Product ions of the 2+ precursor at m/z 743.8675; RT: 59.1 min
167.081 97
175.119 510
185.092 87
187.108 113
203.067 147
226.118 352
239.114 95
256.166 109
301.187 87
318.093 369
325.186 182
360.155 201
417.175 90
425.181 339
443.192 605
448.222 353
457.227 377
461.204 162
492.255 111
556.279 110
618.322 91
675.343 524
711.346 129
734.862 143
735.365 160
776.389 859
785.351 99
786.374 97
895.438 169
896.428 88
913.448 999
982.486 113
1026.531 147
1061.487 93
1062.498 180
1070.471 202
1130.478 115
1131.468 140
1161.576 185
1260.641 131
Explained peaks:
175.119 → y1+ +R
618.322 → y5+
675.343 → y6+ +G
776.389 → y7+ +T
913.448 → y8+ +H
457.227 → y8++
1026.531 → y9+ +I
360.155 → b3+ +(pyro)-EFT
461.204 → b4+ +T
711.346 → b6+ +IH
895.438 → y8-H2O+
896.428 → y8-NH3+
448.222 → y8-H2O++
443.192 → b4-H2O+
556.279 → b5-H2O+
734.862 → p-H2O++
239.114 → int(HT)
735.365 → p-H2O++ 13C
Match: (pyro)-EFTTIHTGTVQDR
Chance of being right: 70%

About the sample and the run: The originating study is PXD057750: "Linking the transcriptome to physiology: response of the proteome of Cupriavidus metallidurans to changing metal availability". Taxon: Cupriavidus metallidurans CH34. Cupriavidus metallidurans CH34 and its plasmid-free derivative AE104 were challenged with a toxic metal mix or starved of metals with EDTA and compared with untreated controls. Label-free bottom-up proteomics measured the proteome changes after 3 hours (1.5 cell duplications), in soluble and membrane fractions. The sample: medium: Tris-buffered mineral salt medium with sodium gluconate. Protein cleavage by trypsin. Precursors were fragmented using HCD; instrument: Orbitrap Exploris 480.